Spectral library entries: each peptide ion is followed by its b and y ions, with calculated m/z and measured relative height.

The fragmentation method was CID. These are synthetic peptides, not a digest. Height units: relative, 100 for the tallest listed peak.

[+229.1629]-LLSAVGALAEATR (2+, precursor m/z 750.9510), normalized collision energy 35
#1 1326.783;9 b12
#2 1225.735;9 b11
#3 1158.648;92 y12
#4 1154.698;28 b10
#5 1045.564;100 y11
#6 1025.656;22 b9
#7 958.532;45 y10
#8 954.619;34 b8
#9 887.495;48 y9
#10 841.534;56 b7
#11 788.426;75 y8
#12 770.497;31 b6
#13 731.405;13 y7
#14 713.476;53 b5
#15 660.367;16 y6
#16 614.407;58 b4
#17 547.283;11 y5
#18 543.370;40 b3
#19 476.246;5 y4
#20 456.338;47 b2
#21 347.204;21 y3
#22 343.254;59 b1
#23 276.167;2 y2

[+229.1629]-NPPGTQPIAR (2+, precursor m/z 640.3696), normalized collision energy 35
#1 1105.620;6 b9
#2 1034.583;3 b8
#3 936.526;100 y9
#4 839.473;17 y8
#5 824.446;19 b6
#6 742.421;5 y7
#7 696.388;2 b5
#8 685.399;2 y6
#9 595.340;2 b4
#10 584.352;2 y5
#11 468.767;15 y9^2
#12 456.293;7 y4
#13 441.266;4 b2
#14 420.240;3 y8^2
#15 344.213;44 b1
#16 343.203;4 y6^2

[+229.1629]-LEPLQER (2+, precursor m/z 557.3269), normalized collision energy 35
#1 939.535;45 b6
#2 810.492;33 b5
#3 771.400;29 y6
#4 682.434;43 b4
#5 642.357;100 y5
#6 569.350;11 b3
#7 545.304;2 y4
#8 472.297;93 b2
#9 432.220;2 y3
#10 343.254;19 b1
#11 304.162;3 y2
#12 175.119;12 y1

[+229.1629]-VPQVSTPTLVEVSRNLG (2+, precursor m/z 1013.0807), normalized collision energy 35
#1 1696.923;100 y16
#2 1599.870;1 y15
#3 1479.862;3 b12
#4 1471.812;12 y14
#5 1380.794;7 b11
#6 1372.743;27 y13
#7 1285.711;9 y12
#8 1251.751;7 b10
#9 1184.663;41 y11
#10 1152.683;4 b9
#11 1087.611;2 y10
#12 1039.599;2 b8
#13 986.563;4 y9
#14 975.565;13 b16^2
#15 938.551;5 b7
#16 919.023;9 b15^2
#17 873.479;7 y8
#18 862.001;15 b14^2
#19 848.965;30 y16^2
#20 841.498;15 b6
#21 800.439;2 y15^2
#22 774.410;10 y7
#23 740.450;7 b5
#24 653.418;9 b4
#25 645.368;10 y6
#26 554.350;6 b3
#27 546.299;3 y5
#28 329.239;24 b1

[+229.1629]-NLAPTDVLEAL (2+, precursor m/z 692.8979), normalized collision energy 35
#1 1182.657;18 b9
#2 1053.614;27 b8
#3 940.530;45 b7
#4 857.461;55 y8
#5 841.462;9 b6
#6 726.435;18 b5
#7 528.334;100 b3
#8 457.297;9 b2
#9 445.266;9 y4

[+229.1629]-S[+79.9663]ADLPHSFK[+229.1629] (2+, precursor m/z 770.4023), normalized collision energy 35
#1 1164.529;4 b8
#2 1143.636;15 y8
#3 1072.599;7 y7
#4 957.572;89 y6
#5 930.428;4 b6
#6 844.488;100 y5
#7 747.435;15 y4
#8 696.317;54 b4
#9 610.376;17 y3
#10 583.233;52 b3
#11 582.768;4 b8^2
#12 572.322;2 y8^2
#13 523.344;13 y2
#14 422.748;1 y5^2
#15 397.169;7 b1
#16 376.276;17 y1

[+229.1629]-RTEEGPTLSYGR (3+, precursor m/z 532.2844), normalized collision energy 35
#1 1209.575;3 y11
#2 1200.642;1 b9
#3 1113.610;2 b8
#4 1108.527;6 y10
#5 1000.526;6 b7
#6 979.484;20 y9
#7 850.442;71 y8
#8 802.426;9 b5
#9 793.420;39 y7
#10 745.404;8 b4
#11 710.867;87 b11^2
#12 696.367;39 y6
#13 682.356;34 b10^2
#14 616.362;5 b3
#15 605.291;2 y11^2
#16 600.825;88 b9^2
#17 595.320;61 y5
#18 557.309;36 b8^2
#19 554.767;1 y10^2
#20 500.767;45 b7^2
#21 490.246;2 y9^2
#22 487.319;16 b2
#23 482.236;100 y4
#24 450.243;20 b6^2
#25 425.725;2 y8^2
#26 401.716;49 b5^2
#27 397.214;19 y7^2
#28 395.204;28 y3
#29 386.271;3 b1
#30 373.206;91 b4^2
#31 348.687;4 y6^2
#32 308.684;45 b3^2
#33 298.164;2 y5^2
#34 244.163;5 b2^2
#35 241.622;3 y4^2
#36 232.140;5 y2
#37 198.106;3 y3^2
#38 193.639;5 b1^2
#39 175.119;10 y1

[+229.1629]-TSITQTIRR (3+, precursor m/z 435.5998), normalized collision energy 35
#1 974.572;5 y8
#2 861.488;5 b6
#3 760.440;12 b5
#4 673.410;5 y5
#5 632.382;30 b4
#6 565.840;100 b8^2
#7 545.352;23 y4
#8 531.334;90 b3
#9 487.791;12 y8^2
#10 444.304;12 y3
#11 418.250;72 b2
#12 387.733;20 y6^2
#13 337.209;12 y5^2
#14 331.218;15 b1
#15 273.180;12 y4^2
#16 222.656;5 y3^2
#17 175.119;53 y1